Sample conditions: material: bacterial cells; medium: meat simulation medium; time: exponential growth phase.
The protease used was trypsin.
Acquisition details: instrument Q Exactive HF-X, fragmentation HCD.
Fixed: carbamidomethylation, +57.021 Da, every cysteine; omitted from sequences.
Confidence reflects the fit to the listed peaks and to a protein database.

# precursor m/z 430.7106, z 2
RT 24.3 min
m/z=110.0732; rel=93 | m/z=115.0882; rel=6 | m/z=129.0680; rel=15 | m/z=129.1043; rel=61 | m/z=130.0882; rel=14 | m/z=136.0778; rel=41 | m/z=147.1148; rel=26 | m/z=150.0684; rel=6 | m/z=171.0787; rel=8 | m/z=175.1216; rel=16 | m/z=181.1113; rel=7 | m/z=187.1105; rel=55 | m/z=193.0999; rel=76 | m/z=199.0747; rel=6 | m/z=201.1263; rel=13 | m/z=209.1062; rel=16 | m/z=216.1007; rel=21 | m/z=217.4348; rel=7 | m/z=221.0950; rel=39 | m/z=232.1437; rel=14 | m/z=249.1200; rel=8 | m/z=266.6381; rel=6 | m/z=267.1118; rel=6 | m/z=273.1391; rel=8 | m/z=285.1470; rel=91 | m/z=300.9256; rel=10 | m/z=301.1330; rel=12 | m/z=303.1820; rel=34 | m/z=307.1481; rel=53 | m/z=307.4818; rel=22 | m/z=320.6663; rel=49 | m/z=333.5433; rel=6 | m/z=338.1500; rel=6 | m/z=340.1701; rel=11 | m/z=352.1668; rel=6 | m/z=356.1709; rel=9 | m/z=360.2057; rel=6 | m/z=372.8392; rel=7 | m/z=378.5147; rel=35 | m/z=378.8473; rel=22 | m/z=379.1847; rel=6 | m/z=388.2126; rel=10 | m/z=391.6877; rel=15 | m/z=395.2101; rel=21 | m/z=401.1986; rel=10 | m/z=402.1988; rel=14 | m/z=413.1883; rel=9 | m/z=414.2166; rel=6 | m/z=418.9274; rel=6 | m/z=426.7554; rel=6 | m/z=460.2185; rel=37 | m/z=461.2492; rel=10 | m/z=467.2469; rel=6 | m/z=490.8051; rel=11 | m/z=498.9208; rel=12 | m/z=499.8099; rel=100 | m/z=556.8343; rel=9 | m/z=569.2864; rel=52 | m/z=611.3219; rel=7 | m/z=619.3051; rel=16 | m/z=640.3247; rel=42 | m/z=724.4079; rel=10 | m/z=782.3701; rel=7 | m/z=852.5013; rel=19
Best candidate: GYAHEAGR
Confidence in the match: secure
Mods: none; Formula: C36H53N13O12; Calculated monoisotopic mass: 859.3937 Da; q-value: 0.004; Observed mass: 859.407 Da
Matched peaks:
m/z 175.1216: y1
m/z 232.1437: y2
m/z 303.1820: y3
m/z 569.2864: y5
m/z 285.1470: y5(2+)
m/z 640.3247: y6
m/z 320.6663: y6(2+)
m/z 402.1988: y7(2+)
m/z 221.0950: b2
m/z 414.2166: y4-18
m/z 193.0999: a2
m/z 129.0680: internal AG
m/z 181.1113: internal AH-28
m/z 209.1062: internal AH
m/z 267.1118: internal HE
m/z 338.1500: internal AHE
m/z 110.0732: immonium H
m/z 136.0778: immonium Y